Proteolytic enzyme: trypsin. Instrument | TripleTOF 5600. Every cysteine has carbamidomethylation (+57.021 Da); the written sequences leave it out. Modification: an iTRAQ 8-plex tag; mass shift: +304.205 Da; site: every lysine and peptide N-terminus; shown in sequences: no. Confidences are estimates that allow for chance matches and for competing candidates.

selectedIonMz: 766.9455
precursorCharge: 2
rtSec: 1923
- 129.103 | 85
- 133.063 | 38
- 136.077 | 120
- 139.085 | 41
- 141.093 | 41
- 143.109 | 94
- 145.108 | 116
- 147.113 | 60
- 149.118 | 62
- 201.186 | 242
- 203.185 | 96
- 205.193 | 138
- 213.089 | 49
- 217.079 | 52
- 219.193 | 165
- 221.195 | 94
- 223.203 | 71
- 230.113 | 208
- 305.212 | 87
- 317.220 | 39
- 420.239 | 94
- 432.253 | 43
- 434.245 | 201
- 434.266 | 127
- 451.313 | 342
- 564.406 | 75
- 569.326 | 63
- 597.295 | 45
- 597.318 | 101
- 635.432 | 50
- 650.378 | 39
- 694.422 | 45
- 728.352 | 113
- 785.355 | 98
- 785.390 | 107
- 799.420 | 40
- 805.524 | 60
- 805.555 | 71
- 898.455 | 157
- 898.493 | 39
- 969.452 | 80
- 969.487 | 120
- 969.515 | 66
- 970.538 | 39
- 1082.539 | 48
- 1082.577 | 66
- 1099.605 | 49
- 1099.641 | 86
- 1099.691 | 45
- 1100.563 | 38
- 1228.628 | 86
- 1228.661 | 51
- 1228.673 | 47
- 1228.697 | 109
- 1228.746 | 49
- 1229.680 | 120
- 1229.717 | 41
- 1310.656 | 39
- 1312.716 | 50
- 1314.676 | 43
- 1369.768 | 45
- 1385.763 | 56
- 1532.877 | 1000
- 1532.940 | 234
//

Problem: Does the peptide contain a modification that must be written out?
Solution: No.

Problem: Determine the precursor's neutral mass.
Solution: M = (m/z − 1.00728) × 2 = 1531.876 Da.

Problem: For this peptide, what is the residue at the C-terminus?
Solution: K (lysine).

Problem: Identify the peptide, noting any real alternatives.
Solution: EYMGLAIK, 99%

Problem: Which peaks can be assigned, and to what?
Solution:
imm Y	136.077
intact tag	305.212
b1	434.245
y1	451.313
y2	564.406
a2	569.326
b2	597.318
y3	635.432
b3	728.352
b4	785.390
y5	805.555
b5	898.455
b6	969.515
b7	1082.577
y7	1099.641
parent	1532.877

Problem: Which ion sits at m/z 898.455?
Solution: Assignment for m/z 898.455: b5, i.e. the first 5 residues (EYMGL), charge 1+.